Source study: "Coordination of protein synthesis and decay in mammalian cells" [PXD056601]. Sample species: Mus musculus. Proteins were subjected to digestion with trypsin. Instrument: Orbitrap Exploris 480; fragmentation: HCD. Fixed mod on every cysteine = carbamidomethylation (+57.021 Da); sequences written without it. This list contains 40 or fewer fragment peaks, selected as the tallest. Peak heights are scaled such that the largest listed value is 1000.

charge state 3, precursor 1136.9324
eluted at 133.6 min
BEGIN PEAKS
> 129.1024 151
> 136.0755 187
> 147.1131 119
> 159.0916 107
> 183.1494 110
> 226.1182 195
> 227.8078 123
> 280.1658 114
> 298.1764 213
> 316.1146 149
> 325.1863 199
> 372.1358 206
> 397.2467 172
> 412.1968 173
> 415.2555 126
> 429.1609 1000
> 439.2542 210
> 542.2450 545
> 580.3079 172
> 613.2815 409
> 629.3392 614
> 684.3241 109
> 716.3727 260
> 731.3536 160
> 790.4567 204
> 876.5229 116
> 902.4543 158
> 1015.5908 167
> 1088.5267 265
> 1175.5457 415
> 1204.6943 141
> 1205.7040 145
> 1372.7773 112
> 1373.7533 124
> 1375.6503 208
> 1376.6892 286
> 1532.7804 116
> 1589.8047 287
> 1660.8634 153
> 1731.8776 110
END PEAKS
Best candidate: ITTVPLPTAPNVPIIDYEVSISGEWSPWQAK
Estimated probability: 90%
Monoisotopic mass: 3407.7653 Da; Cleavages seen: 9 of 30; From protein: Cytoplasmic dynein 1 heavy chain 1 (Dync1h1, Q9JHU4); Location: 2519-2549; Organism: Mus musculus; Measured neutral mass: 3407.775 Da; Residues whose order the peaks leave open: I1-V4, P5-V12, P13-V19, S20-I21, G23-E24, P27-A30
Fragment assignments: 129.1024 (y1-H2O); 136.0755 (Y immonium); 147.1131 (y1); 159.0916 (W immonium); 298.1764 (b3-H2O); 397.2467 (b4-H2O); 412.1968 (int(PWQ)); 415.2555 (b4); 439.2542 (int(PIID)); 580.3079 (int(PTAPNV)); 629.3392 (y5); 716.3727 (y6); 876.5229 (b9-H2O); 902.4543 (y7); 1088.5267 (y9); 1175.5457 (y10); 1204.6943 (b12); 1205.7040 (b12 M+1); 1375.6503 (y12)